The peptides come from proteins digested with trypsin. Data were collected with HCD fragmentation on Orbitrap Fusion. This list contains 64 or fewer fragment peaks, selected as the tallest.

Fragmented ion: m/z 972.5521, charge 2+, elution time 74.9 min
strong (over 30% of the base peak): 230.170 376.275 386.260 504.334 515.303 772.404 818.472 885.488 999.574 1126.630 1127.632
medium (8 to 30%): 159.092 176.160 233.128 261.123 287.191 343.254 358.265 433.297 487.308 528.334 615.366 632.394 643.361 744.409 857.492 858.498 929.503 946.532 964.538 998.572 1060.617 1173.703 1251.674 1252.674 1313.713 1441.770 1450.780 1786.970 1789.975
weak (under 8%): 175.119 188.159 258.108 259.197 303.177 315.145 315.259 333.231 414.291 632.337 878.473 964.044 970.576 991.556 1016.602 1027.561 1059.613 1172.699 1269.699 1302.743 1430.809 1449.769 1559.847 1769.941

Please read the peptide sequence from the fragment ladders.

The precursor m/z of 972.5521 at charge 2+ translates to a neutral mass of 1943.090 Da.

y ladder, starting at 19.018 for water plus a proton, read from the C-terminus:
y1 376.275: +357.257 = K(+229.16)
y2 504.334: +128.059 = Q
y3 632.394: +128.060 = Q
y4 818.472: +186.078 = W
y5 946.532: +128.060 = Q
y6 1059.613: +113.081 = L/I
y7 1172.699: +113.086 = L/I
What is left from the last y ion to MH+: 771.40 = unidentified residues

Here is the b series, read from the N-terminus and starting from a proton (1.007):
b1 287.191: +286.184 = G with the terminal +229.16
b2 386.260: +99.069 = V
b3 515.303: +129.043 = E
b4 643.361: +128.058 = Q
b5 772.404: +129.043 = E
b6 885.488: +113.084 = L/I
b7 998.572: +113.084 = L/I
b8 1126.630: +128.058 = Q

Sequence matched: (+229.16)-GVEQELIQWQQK(+229.16) (theoretical mass 1943.088 Da). The masses do not tell L from I, so that choice is not read from the ladders.

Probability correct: 0.99
Fragment assignments: intact tag (230.170) | b5 (772.404) | b6 (885.488) | y1 (376.275) | b7 iso1 (999.574) | b3 (515.303) | b2 (386.260) | b8 iso1 (1127.632) | y2 (504.334) | y4 (818.472) | b8 (1126.630) | b7 (998.572) | b4 (643.361) | y3 (632.394) | a2 (358.265) | b1 (287.191) | a5 (744.409) | y5 (946.532) | y3-NH3 (615.366) | a3 (487.308) | a6 iso1 (858.498) | a6 (857.492) | y5-NH3 (929.503) | W immonium (159.092) | EQ internal (258.108) | y6 (1059.613) | a1 (259.197) | prec-NH3 2+ (964.044) | a7 (970.576) | QW internal (315.145) | y7 (1172.699)